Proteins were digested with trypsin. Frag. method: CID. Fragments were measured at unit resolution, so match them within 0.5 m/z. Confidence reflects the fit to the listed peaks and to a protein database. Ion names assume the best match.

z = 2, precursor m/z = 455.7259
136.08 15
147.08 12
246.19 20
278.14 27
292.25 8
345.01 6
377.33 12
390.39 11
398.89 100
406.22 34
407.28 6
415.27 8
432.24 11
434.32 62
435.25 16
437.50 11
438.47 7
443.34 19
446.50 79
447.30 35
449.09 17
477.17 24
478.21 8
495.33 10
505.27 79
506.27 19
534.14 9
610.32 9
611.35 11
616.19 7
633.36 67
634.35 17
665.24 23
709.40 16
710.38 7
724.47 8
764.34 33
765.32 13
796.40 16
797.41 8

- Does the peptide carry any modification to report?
  Modifications to report: none.

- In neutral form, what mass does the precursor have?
  Applying (m/z − 1.00728) × 2 yields 909.437 Da.

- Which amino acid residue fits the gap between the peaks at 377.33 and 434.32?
  A difference of 56.99 is observed; it matches glycine (G), residue mass 57.02.

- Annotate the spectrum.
  y(1) +K at 147.08, y(2) +V at 246.19, y(3) +M at 377.33, y(4) +G at 434.32, y(5) +A at 505.27, y(6) +Q at 633.36, y(7) +Y at 796.40, y(7)²⁺ at 398.89, b(3) +GGY at 278.14, b(4) +Q at 406.22, b(5) +A at 477.17, b(6) +G at 534.14, b(7) +M at 665.24, b(8) +V at 764.34, y(6)-NH3 at 616.19, parent-H2O²⁺ at 446.50, Imm-Y at 136.08, b(4) M+1 at 407.28, y(4) M+1 at 435.25, b(5) M+1 at 478.21, y(5) M+1 at 506.27, y(6) M+1 at 634.35, b(8) M+1 at 765.32, y(7) M+1 at 797.41

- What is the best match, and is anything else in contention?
  GGYQAGMVK, probability 99%